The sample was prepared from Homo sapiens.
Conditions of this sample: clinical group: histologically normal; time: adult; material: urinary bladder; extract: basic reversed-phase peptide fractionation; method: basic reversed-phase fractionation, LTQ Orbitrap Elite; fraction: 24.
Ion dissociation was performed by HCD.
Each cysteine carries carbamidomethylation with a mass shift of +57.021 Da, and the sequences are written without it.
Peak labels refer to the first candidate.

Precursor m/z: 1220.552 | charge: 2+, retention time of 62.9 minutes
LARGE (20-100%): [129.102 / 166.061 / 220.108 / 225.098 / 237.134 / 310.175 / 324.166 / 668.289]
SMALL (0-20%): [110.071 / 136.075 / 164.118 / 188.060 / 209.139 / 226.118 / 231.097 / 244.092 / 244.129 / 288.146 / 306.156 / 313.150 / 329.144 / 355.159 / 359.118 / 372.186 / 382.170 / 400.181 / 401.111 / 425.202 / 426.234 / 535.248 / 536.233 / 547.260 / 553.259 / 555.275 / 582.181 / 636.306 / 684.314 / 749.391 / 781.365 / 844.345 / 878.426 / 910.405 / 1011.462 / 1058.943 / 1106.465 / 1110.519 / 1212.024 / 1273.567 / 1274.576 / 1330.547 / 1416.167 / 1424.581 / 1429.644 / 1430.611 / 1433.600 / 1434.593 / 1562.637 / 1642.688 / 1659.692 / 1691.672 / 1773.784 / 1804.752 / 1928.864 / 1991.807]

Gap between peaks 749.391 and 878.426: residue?
The separation is 129.035, consistent with glutamate (E) at residue mass 129.043.

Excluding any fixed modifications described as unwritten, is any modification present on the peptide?
No reportable modification.

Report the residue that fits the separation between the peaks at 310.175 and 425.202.
For a gap of 115.027, the match is aspartate (D), with residue mass 115.027.

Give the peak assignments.
y2 310.175
y3 425.202
y4 553.259
y5 668.289
y6 781.365
y7 910.405
y8 1011.462
y9 1110.519
y10 1273.567
y11 1433.600
y12 1562.637
y13 1691.672
y14 1804.752
b2 237.134
b3 324.166
b7 636.306
b8 749.391
b9 878.426
b12 1330.547
b13 1429.644
b15 1659.692
y4-18 535.248
y4-17 536.233
b3-18 306.156
b6-18 547.260
a2 209.139
precursor-17(2+) 1212.024
int HS 225.098
int TE 231.097
int DQ 244.092
int DK 244.129
int PSGA 313.150
int SPSG 329.144
int DQD 359.118
int QDK 372.186
int PSGAL 426.234
int PSGALE 555.275
int EECY 582.181
imm. H 110.071
imm. Y 136.075
y10 iso1 1274.576
y11 iso1 1434.593

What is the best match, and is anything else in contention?
VHSPSGALEECYVTEIDQDKY (near certain, 99%)

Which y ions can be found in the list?
y2, y3, y4, y5, y6, y7, y8, y9, y10, y11, y12, y13 and y14.

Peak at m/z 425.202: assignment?
m/z 425.202 is identified as y3, representing the last 3 residues (DKY), charge 1+.